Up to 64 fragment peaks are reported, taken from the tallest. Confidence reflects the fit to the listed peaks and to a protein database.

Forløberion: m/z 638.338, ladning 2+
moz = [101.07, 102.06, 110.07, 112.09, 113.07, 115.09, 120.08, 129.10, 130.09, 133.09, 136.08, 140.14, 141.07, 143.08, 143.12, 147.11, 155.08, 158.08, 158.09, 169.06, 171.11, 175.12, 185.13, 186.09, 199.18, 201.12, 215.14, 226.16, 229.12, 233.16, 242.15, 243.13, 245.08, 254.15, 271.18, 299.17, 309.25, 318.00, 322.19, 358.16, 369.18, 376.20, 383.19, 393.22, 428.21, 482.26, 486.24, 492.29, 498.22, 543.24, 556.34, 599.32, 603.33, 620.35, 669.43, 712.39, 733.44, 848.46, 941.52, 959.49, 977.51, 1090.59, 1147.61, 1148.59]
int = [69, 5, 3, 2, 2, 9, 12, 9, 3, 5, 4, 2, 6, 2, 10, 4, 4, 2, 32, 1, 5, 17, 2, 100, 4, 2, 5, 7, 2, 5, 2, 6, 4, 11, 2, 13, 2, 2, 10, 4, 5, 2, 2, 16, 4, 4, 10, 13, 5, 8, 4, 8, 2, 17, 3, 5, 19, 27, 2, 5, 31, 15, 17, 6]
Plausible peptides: {"(+57.02)-AGLEDLQVAFR": 0.90}
Elemental formula: C56H90N16O18 | Calculated mass: 1274.6619 Da | Intensity explained: 77% | Organism: Homo sapiens | Neutral mass: 1274.661 Da
Peak annotations: a1 at 101.07 | immonium E at 102.06 | immonium R-NH3 at 112.09 | immonium F at 120.08 | int. GL-CO at 143.12 | a2 at 158.09 | int. GL at 171.11 | y1 at 175.12 | b2 at 186.09 | int. DL-CO at 201.12 | int. LE-CO at 215.14 | int. DL at 229.12 | int. LQ at 242.15 | int. LE at 243.13 | int. ED at 245.08 | a3 at 271.18 | b3 at 299.17 | y2 at 322.19 | int. LED at 358.16 | y3-NH3 at 376.20 | y3 at 393.22 | b4 at 428.21 | y4 at 492.29 | b5 at 543.24 | y5-NH3 at 603.33 | y5 at 620.35 | y6 at 733.44 | y7 at 848.46 | y8-H2O at 959.49 | y8 at 977.51 | y9 at 1090.59 | y10 at 1147.61

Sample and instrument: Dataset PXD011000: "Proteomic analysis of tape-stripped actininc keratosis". Sample species: Homo sapiens. Sample conditions: material: skin stratum corneum (tape strip); clinical group: normal skin. The protein sample was treated with trypsin for digestion. Instrument: Q Exactive; fragmentation: HCD.